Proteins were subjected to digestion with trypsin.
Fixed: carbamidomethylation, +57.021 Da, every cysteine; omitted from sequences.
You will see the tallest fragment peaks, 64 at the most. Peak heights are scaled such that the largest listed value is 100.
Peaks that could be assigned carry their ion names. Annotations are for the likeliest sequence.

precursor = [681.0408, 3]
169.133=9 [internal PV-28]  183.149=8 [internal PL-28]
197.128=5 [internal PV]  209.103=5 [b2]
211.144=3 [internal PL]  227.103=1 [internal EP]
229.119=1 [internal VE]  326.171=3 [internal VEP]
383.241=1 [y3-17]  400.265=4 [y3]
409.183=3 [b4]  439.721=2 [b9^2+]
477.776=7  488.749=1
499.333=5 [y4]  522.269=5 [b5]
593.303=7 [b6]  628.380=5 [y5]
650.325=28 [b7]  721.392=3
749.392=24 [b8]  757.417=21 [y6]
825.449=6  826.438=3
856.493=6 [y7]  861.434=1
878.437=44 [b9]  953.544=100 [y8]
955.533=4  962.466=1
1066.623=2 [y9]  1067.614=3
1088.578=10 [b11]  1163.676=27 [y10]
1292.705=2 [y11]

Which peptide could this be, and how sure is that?
HAAELAGVEPLPVEEVPRK [confident]

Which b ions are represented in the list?
b2, b4, b5, b6, b7, b8, b9 and b11.

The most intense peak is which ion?
That's y8 at m/z 953.544, in other words the last 8 residues (PVEEVPRK), charge 1+.